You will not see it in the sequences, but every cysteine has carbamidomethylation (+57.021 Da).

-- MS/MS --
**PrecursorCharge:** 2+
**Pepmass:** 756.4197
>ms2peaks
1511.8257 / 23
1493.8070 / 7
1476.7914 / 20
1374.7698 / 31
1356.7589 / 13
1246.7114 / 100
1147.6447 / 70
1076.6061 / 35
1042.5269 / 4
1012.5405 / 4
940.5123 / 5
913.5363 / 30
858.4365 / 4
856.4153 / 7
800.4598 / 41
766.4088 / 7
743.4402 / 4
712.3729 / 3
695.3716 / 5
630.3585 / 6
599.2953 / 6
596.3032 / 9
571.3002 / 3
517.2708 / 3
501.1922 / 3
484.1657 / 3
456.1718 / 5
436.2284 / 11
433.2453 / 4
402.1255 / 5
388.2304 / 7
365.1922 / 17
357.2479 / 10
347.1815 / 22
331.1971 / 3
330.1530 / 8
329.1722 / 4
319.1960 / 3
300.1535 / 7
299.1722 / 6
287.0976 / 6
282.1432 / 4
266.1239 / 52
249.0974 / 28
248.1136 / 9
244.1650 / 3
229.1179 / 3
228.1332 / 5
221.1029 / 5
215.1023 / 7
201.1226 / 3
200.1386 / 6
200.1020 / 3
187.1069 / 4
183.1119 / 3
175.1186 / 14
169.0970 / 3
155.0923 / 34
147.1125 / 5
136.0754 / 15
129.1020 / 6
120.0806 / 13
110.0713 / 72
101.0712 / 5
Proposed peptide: HQVAYLGLLENVR (almost certain)
Formula: C68H110N20O19; Calculated monoisotopic mass: 1510.8256 Da; Intensity explained: 73%; Cleavages seen: 11 of 12; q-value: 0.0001; Protein's organism: Homo sapiens; Stretches of unproven order: N11-V12
Labelled peaks:
175.1186: y(1)
388.2304: y(3)
517.2708: y(4)
630.3585: y(5)
743.4402: y(6)
800.4598: y(7)
913.5363: y(8)
1076.6061: y(9)
1147.6447: y(10)
1246.7114: y(11)
1374.7698: y(12)
266.1239: b(2)
365.1922: b(3)
436.2284: b(4)
599.2953: b(5)
712.3729: b(6)
1356.7589: y(12)-H2O
248.1136: b(2)-H2O
249.0974: b(2)-NH3
347.1815: b(3)-H2O
571.3002: a(5)
1511.8257: precursor
200.1386: int QV-CO
228.1332: int QV
299.1722: int QVA
101.0712: imm(Q)
110.0713: imm(H)
136.0754: imm(Y)

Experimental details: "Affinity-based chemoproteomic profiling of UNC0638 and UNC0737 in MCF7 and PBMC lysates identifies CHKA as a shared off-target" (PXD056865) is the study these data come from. The sample was taken from Homo sapiens. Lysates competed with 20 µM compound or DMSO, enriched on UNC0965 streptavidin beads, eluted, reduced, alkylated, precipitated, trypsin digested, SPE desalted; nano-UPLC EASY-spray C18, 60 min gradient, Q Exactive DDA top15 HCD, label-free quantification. Recorded for this sample: strain: peripheral blood mononuclear cells; material: whole cell lysate; extract: affinity pull-down on immobilised UNC0965 (biotinylated UNC0638). Protease for the digest: trypsin. Analysis was carried out on Q Exactive. Peaks come from MaxQuant's processed lists, in which most multiply charged fragments are given as 1+.